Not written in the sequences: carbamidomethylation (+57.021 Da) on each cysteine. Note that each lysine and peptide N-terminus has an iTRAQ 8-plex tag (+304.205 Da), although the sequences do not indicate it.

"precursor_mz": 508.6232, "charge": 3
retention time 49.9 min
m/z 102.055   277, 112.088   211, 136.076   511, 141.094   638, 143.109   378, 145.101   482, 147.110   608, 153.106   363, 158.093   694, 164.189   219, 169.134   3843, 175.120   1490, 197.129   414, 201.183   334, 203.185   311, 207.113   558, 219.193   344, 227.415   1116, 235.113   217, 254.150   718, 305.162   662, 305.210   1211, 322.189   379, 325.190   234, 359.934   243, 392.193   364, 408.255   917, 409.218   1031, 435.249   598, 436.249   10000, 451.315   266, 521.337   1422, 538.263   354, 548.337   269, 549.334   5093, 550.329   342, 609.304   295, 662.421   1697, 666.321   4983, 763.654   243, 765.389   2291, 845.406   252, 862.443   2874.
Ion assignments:
m/z 175.120: y1
m/z 322.189: y2
m/z 409.218: y3
m/z 538.263: y4
m/z 609.304: y5
m/z 666.321: y6
m/z 765.389: y7
m/z 862.443: y8
m/z 436.249: b1
m/z 549.334: b2
m/z 662.421: b3
m/z 158.093: y1-NH3
m/z 305.162: y2-NH3
m/z 392.193: y3-NH3
m/z 845.406: y8-NH3
m/z 408.255: a1
m/z 521.337: a2
m/z 169.134: int(PV-CO)
m/z 197.129: int(PV)
m/z 254.150: int(PVG)
m/z 102.055: E immonium
m/z 112.088: R-NH3 immonium
m/z 305.210: whole tag
Assignment: MILPVGAESFR (99%)
Modified residues: only the fixed ones
Calculated monoisotopic mass: 1522.8484 Da
Matched intensity: 83%
Cleavages seen: 10 of 10
Neutral mass: 1522.848 Da
Stretches of unproven order: none

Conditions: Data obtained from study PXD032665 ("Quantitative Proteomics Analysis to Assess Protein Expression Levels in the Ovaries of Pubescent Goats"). Organism(s): Capra hircus. Conditions of this sample: strain: Anhui white goat; material: ovary; itraq mix: prepubertal and pubertal ovaries. Proteins were subjected to digestion with trypsin. The instrument was Q Exactive HF.